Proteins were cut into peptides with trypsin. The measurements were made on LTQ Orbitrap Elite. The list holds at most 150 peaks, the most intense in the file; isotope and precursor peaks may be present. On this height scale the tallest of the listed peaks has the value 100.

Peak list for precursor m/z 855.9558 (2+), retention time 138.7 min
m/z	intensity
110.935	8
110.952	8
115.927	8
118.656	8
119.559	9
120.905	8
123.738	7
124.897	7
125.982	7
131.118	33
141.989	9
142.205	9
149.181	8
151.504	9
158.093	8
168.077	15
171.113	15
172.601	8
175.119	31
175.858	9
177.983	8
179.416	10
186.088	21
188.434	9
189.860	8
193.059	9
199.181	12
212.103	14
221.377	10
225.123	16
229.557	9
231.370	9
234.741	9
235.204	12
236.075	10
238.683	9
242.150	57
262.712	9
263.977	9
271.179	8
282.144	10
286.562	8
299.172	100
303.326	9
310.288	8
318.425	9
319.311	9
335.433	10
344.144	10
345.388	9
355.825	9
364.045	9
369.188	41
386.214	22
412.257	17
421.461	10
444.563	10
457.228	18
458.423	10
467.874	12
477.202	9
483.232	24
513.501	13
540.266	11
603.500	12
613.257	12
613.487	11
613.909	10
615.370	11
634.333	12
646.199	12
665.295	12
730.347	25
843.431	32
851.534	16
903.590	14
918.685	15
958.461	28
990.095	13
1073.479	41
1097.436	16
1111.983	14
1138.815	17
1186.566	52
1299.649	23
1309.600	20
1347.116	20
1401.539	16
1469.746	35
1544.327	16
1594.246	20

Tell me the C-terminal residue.
R, arginine.

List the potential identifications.
LQGLLLDDLTENPNR 0.99

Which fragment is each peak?
299.172,b3
242.150,b2
1186.566,y10
369.188,y3-NH3
1073.479,y9
1469.746,y13
843.431,y7
175.119,y1
958.461,y8
730.347,y6
483.232,y4-NH3
1299.649,y11
386.214,y3
186.088,int QG
457.228,int LLDD
412.257,b4
225.123,b2-NH3
171.113,int GL
212.103,int NP
344.144,int LDD
282.144,b3-NH3
158.093,y1-NH3
271.179,a3

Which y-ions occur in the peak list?
y1, y3, y6, y7, y8, y9, y10, y11 and y13.